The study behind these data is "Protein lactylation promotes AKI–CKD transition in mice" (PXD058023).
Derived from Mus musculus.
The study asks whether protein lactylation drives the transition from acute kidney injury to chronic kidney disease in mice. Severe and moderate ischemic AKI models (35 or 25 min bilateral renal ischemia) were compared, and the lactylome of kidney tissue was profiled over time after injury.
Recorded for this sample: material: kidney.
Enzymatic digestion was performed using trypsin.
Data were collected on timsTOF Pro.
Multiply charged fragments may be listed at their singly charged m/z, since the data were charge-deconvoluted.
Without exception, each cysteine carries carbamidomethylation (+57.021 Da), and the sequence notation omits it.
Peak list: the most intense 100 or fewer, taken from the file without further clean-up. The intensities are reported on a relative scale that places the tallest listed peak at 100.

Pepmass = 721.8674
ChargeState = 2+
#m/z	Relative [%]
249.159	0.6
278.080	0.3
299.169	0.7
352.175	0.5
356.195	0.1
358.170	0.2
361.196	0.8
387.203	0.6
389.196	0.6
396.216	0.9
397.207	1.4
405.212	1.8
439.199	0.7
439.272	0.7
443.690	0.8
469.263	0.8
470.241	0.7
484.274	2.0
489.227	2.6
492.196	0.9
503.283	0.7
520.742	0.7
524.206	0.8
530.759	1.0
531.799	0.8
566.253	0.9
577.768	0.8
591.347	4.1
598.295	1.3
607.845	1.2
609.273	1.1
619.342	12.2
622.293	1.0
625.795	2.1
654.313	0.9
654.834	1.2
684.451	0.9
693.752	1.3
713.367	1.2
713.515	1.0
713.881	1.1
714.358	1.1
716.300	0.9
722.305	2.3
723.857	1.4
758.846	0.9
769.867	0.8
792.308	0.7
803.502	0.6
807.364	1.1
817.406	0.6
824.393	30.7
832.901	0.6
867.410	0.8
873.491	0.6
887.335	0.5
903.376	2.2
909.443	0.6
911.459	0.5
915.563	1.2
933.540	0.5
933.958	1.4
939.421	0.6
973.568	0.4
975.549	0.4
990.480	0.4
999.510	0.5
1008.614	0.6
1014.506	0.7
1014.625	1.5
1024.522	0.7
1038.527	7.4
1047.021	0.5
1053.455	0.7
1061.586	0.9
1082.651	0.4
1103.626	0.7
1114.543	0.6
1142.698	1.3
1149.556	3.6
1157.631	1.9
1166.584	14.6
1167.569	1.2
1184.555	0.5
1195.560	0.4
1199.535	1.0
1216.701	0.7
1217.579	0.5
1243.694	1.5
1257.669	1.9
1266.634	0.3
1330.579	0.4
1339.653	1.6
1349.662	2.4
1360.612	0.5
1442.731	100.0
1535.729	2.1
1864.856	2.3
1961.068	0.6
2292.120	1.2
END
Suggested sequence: YIQK(+86.04)PEEFFR
Probability correct: 40%
Competing matches: something else, probability 60%
Observed mass: 1441.720 Da
Labelled peaks: 249.159 -> a2, 387.203 -> b3-H2O, 405.212 -> b3, 591.347 -> a4, 598.295 -> y4, 619.342 -> b4, 807.364 -> y6-NH3, 824.393 -> y6, 1038.527 -> y7, 1149.556 -> y8-NH3, 1166.584 -> y8, 1442.731 -> precursor